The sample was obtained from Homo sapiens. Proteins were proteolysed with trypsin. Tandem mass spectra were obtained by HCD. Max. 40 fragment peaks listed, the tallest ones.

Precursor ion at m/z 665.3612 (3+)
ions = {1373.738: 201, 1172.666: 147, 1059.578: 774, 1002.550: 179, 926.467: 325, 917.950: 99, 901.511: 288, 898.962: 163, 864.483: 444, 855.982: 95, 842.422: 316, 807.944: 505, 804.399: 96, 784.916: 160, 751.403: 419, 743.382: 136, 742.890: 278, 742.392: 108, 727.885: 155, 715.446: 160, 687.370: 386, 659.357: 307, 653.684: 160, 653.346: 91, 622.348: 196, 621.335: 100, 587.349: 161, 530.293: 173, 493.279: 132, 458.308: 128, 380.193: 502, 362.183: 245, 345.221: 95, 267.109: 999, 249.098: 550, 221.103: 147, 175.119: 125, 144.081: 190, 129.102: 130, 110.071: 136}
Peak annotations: 175.119 -> y1 +R | 345.221 -> y3 +GL | 458.308 -> y4 +L | 587.349 -> y5 +E | 715.446 -> y6 +K | 901.511 -> y8 +GE | 1002.550 -> y9 +T | 1059.578 -> y10 +G | 530.293 -> y10^2 | 1172.666 -> y11 +I | 1373.738 -> y13 +SN | 687.370 -> y13^2 | 751.403 -> y14^2 +Q | 807.944 -> y15^2 +L | 864.483 -> y16^2 +L | 622.348 -> y17^3 +H | 267.109 -> b2 +EH | 380.193 -> b3 +L | 493.279 -> b4 +L | 621.335 -> b5 +Q | 742.392 -> y14-H2O^2 | 742.890 -> y14-NH3^2 | 249.098 -> b2-H2O | 362.183 -> b3-H2O | 804.399 -> b7-H2O | 659.357 -> prec-H2O^3 | 110.071 -> H immonium
Proposed peptides:
1. EHLLQSNIGTGEKELGLR - 99%
Calculated monoisotopic mass: 1993.0593 Da | Bond coverage: 14 of 17 | Taxon: Homo sapiens | Residues whose order the peaks leave open: S6-N7, G11-E12, G16-L17